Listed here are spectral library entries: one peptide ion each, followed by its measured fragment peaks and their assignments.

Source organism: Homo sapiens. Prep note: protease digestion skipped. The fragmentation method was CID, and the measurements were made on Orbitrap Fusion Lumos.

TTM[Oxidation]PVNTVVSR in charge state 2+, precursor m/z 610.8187
178.258 / 45%
178.267 / 8%
187.115 / 2%
243.628 / 2%
262.150 / 3% = y2
266.998 / 3%
281.050 / 3%
285.009 / 14%
327.166 / 4%
331.405 / 2%
335.256 / 3%
338.261 / 2%
350.138 / 3% = b3
355.069 / 95%
361.217 / 3% = y3
477.771 / 3% = y9-CH4SO²⁺
500.770 / 4% = y9-H2O²⁺
501.120 / 2%
509.770 / 82% = y9²⁺
533.298 / 2%
554.715 / 3%
557.318 / 3%
561.335 / 3% = y5
564.787 / 3%
565.290 / 3%
566.237 / 3%
570.680 / 3%
571.074 / 2%
573.857 / 3%
574.793 / 3%
576.100 / 2%
577.347 / 4%
578.817 / 5% = precursor-CH4SO²⁺
579.218 / 3%
579.798 / 28%
584.747 / 3%
586.104 / 4%
586.304 / 4%
586.957 / 3%
588.101 / 4%
589.322 / 17%
590.299 / 4%
590.686 / 6%
591.331 / 4%
592.351 / 4%
592.654 / 3%
592.703 / 6%
592.762 / 4%
592.809 / 14%
593.238 / 6%
593.296 / 12%
602.244 / 5%
604.249 / 3%
620.550 / 3%
675.379 / 11% = y6
780.777 / 3%
871.499 / 100% = y8
1018.534 / 4% = y9
Probability: 0.99